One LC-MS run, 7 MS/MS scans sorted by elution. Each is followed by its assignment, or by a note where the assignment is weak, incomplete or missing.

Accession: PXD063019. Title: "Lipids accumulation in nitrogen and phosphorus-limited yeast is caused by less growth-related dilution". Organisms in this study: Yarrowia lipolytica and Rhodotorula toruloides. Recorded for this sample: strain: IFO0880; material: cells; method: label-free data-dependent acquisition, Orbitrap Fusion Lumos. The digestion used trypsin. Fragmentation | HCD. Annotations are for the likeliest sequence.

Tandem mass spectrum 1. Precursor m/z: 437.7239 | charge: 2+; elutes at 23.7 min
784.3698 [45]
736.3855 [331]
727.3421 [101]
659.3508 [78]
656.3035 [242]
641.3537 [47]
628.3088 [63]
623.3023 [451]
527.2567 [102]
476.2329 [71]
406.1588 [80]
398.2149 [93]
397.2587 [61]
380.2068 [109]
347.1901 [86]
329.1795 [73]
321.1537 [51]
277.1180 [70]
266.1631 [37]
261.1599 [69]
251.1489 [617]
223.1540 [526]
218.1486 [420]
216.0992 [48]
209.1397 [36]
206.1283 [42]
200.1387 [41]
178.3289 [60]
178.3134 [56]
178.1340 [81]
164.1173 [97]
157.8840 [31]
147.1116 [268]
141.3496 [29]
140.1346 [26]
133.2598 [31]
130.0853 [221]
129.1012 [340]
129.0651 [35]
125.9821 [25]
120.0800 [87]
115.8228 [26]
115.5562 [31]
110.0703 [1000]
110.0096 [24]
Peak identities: 110.0703: imm(H), 120.0800: imm(F), 129.1012: y1-H2O, 130.0853: y1-NH3, 147.1116: y1, 200.1387: y2-H2O, 218.1486: y2, 223.1540: a2, 251.1489: b2, 261.1599: internal LF, 277.1180: internal FE, 329.1795: y3-H2O, 347.1901: y3, 380.2068: b3-H2O, 398.2149: b3, 406.1588: internal FEE, 476.2329: y4, 527.2567: b4, 623.3023: y5, 628.3088: a5, 656.3035: b5, 727.3421: b6, 736.3855: y6
Plausible peptides:
1. HLFEEAK at M+1 90%

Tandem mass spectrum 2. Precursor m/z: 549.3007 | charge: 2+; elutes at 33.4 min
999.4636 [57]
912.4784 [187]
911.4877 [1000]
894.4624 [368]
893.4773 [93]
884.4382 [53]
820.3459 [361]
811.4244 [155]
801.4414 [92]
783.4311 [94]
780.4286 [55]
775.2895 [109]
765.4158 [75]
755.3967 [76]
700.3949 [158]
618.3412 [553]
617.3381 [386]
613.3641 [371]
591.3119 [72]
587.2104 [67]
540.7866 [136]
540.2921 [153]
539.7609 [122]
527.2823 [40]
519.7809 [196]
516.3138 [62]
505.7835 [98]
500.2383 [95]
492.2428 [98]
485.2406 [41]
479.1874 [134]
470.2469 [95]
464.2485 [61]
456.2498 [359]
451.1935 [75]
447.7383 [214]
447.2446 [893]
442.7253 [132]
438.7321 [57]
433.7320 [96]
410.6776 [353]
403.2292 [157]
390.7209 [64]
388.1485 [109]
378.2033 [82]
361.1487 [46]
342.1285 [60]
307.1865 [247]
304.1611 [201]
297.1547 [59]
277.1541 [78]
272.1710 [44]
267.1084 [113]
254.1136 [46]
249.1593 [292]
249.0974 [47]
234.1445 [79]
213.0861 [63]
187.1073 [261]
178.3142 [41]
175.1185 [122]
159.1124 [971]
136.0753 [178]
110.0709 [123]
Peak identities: 159.1124: a2, 175.1185: y1, 187.1073: b2, 297.1547: b3-H2O, 304.1611: y2, 307.1865: y5++, 403.2292: y3, 447.2446: y8-H2O++, 447.7383: y8-NH3++, 456.2498: y8++, 505.7835: y9++, 516.3138: y4, 540.2921: parent-H2O++, 540.7866: parent-NH3++, 613.3641: y5, 700.3949: y6, 783.4311: y7, 893.4773: y8-H2O, 894.4624: y8-NH3, 911.4877: y8
Plausible peptides:
1. SVQT[Dehydrated]SPLVER 80%
2. something else 20%

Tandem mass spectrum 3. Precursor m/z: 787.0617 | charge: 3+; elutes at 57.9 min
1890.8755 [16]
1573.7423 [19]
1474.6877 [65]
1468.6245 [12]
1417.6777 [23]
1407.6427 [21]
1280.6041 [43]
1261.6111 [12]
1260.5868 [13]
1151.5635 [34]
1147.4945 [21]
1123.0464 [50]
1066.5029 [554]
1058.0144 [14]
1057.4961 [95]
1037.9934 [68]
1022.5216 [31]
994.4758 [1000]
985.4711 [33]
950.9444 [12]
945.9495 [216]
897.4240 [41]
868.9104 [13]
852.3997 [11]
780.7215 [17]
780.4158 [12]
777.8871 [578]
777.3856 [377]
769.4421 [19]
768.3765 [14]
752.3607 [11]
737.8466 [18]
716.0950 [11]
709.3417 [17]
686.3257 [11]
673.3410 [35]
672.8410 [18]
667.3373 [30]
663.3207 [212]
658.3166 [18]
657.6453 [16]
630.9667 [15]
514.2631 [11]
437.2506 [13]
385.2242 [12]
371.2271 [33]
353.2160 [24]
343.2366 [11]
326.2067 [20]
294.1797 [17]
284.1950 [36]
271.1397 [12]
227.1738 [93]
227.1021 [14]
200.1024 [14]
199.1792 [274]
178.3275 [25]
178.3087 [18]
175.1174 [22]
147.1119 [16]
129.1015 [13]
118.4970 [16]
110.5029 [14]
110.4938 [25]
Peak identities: 175.1174: y1, 199.1792: a2, 227.1738: b2, 284.1950: b3, 353.2160: b4-H2O, 371.2271: b4, 437.2506: y3, 514.2631: internal PPGYV, 667.3373: y5, 709.3417: y12++, 737.8466: y13++, 780.4158: y6, 780.7215: parent-H2O+++, 868.9104: y15++, 897.4240: y16++, 945.9495: y17++, 985.4711: y18-H2O++, 994.4758: y18++, 1022.5216: y9, 1037.9934: y19++, 1057.4961: y20-H2O++, 1066.5029: y20++, 1123.0464: y21++, 1151.5635: y10, 1280.6041: y11, 1417.6777: y12, 1474.6877: y13, 1573.7423: y14, 1890.8755: y17
Plausible peptides:
1. LIGSPPGYVGHEEGGQLTEYVR at M+1 99%

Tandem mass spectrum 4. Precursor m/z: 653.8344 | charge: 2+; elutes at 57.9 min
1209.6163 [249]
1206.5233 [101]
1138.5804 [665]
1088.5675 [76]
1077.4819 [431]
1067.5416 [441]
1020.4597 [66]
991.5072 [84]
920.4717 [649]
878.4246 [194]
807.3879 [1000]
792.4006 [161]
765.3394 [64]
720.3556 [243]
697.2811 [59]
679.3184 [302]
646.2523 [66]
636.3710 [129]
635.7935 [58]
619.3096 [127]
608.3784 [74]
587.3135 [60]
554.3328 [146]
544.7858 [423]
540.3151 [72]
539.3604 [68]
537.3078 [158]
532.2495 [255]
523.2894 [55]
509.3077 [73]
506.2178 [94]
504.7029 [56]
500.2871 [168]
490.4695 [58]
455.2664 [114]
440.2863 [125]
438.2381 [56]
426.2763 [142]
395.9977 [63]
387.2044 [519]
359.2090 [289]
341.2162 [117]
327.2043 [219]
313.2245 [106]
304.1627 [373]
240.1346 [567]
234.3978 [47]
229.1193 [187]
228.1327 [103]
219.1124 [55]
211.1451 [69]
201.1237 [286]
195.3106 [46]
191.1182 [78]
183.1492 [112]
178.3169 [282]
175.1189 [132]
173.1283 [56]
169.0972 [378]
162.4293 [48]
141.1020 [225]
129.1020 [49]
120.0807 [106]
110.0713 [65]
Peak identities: 120.0807: imm(F), 141.1020: a2, 169.0972: b2, 173.1283: internal IS-CO, 175.1189: y1, 191.1182: internal AF-CO, 201.1237: internal IS, 219.1124: internal AF, 240.1346: b3, 304.1627: y2, 359.2090: a4, 387.2044: b4, 500.2871: b5, 506.2178: y4, 587.3135: b6, 619.3096: y5, 720.3556: y6, 807.3879: y7, 920.4717: y8, 1067.5416: y9, 1138.5804: y10, 1209.6163: y11
Plausible peptides:
1. PAAFISTISDER 99%

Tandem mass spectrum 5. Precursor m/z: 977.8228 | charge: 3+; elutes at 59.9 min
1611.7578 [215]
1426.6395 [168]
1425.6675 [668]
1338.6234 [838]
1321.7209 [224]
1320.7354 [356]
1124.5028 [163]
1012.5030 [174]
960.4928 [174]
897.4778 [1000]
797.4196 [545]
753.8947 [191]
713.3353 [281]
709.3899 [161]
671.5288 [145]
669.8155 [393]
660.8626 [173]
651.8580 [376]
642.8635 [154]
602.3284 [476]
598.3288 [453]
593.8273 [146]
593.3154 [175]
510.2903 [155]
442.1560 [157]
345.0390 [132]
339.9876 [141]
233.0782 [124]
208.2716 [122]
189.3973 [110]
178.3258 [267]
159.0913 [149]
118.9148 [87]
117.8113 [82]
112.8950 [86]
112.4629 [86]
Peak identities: 159.0913: imm(W), 442.1560: internal PNDD, 510.2903: b10++, 598.3288: y6, 602.3284: b12-H2O++, 651.8580: b13-H2O++, 660.8626: b13++, 669.8155: y13++, 709.3899: b7, 713.3353: y14++, 753.8947: b14++, 797.4196: b15++, 897.4778: y9, 960.4928: b18++, 1012.5030: y10, 1320.7354: b13, 1338.6234: y13, 1425.6675: y14, 1611.7578: y15
Plausible peptides:
1. PSRPALSPVNTTVWSPNDDPTTPTGAPR 90%

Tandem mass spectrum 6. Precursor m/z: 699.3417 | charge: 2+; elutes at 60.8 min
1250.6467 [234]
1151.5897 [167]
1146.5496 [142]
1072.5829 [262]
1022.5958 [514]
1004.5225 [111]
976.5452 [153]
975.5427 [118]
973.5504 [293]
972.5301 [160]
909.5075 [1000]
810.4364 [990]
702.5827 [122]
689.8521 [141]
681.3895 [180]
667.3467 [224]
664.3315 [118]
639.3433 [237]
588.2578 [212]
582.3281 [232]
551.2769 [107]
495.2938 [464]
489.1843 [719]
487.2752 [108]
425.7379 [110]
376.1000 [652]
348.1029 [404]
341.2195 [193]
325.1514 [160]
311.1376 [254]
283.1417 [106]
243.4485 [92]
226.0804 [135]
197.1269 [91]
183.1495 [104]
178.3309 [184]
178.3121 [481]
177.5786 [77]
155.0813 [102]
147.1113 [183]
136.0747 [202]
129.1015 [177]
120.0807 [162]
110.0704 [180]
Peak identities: 129.1015: y1-H2O, 147.1113: y1, 155.0813: internal PG, 341.2195: y3, 348.1029: a2, 376.1000: b2, 489.1843: b3, 495.2938: y5, 582.3281: y6, 588.2578: b4, 667.3467: parent-CH4SO++, 681.3895: y7, 810.4364: y8, 909.5075: y9, 1022.5958: y10, 1250.6467: y11
Plausible peptides:
1. M[Oxidation]C[Nethylmaleimide]LVEVSPGPPK 99%

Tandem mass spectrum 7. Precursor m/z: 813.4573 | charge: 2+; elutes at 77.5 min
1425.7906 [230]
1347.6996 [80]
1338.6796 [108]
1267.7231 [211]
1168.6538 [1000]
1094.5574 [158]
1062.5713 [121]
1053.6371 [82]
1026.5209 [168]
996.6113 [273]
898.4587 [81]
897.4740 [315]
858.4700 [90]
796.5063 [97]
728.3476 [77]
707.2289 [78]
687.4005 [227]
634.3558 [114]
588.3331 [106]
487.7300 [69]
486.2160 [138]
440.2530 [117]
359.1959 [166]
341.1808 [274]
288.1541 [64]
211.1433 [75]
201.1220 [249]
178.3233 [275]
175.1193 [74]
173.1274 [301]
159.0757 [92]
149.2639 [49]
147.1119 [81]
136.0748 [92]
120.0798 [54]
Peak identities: 147.1119: y1, 159.0757: internal SA, 173.1274: a2, 201.1220: b2, 211.1433: internal PL, 288.1541: b3, 341.1808: b4-H2O, 359.1959: b4, 440.2530: b5-H2O, 588.3331: y5, 634.3558: y12++, 687.4005: y6, 996.6113: y9, 1053.6371: y10, 1168.6538: y11, 1267.7231: y12, 1425.7906: y14
Plausible peptides:
1. TVSAVN[Deamidated]GPLVVLDNVK 99%